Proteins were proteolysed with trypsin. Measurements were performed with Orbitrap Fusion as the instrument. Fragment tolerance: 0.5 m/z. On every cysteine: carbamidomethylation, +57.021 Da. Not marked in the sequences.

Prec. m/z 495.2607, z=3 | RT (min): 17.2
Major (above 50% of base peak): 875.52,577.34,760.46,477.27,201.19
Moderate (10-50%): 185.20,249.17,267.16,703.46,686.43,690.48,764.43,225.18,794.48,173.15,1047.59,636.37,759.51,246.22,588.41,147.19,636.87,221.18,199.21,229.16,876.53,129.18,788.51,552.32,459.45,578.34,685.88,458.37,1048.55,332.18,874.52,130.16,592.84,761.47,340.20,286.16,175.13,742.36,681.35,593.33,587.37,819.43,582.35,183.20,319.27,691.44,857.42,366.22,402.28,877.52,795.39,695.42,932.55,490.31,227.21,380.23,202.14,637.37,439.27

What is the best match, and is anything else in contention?
IVSHDLEISDEVK - confident

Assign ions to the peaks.
147.19	y1+
246.22	y2+
490.31	y4+
577.34	y5+
690.48	y6+
819.43	y7+
932.55	y8+
1047.59	y9+
592.84	y10++
636.37	y11++
685.88	y12++
552.32	b5+
794.48	b7+
129.18	y1-H2O+
185.20	a2+
578.34	y5+ iso1
691.44	y6+ iso1
795.39	b7+ iso1
1048.55	y9+ iso1

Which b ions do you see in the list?
b5 and b7.